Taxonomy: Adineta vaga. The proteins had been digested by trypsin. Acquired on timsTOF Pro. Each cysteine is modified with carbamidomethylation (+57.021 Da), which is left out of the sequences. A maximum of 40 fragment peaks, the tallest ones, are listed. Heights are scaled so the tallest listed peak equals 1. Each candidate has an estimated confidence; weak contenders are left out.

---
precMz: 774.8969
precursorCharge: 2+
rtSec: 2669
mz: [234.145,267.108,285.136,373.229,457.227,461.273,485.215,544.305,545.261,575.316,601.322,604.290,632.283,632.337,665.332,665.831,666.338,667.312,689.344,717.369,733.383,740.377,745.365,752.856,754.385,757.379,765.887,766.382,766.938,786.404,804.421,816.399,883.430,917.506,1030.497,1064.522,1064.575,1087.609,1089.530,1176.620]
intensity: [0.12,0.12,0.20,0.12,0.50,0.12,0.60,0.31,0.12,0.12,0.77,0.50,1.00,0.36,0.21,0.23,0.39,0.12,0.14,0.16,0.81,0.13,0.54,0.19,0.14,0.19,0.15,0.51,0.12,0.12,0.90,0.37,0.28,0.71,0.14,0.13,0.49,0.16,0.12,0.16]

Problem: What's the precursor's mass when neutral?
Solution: It is 1547.779 Da, since (m/z − 1.00728) × 2 gives that value.

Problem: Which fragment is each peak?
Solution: 234.15 [y2], 267.11 [int. EH], 285.14 [int. HF], 461.27 [y4], 485.22 [b4], 575.32 [y5], 601.32 [y11++], 604.29 [a5], 632.28 [b5], 632.34 [y6], 717.37 [a6], 733.38 [y7], 745.37 [b6], 765.89 [parent-H2O++], 766.38 [parent-NH3++], 786.40 [y8-H2O], 804.42 [y8], 816.40 [b7], 917.51 [y9], 1064.58 [y10]

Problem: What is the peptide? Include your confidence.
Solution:
#1 AFEHFLATGNLNSK [secure]

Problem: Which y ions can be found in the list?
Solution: y2, y4, y5, y6, y7, y8, y9, y10 and y11.

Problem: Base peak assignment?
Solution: Identity of m/z 632.283: b5 - the first 5 residues (AFEHF), charge 1+.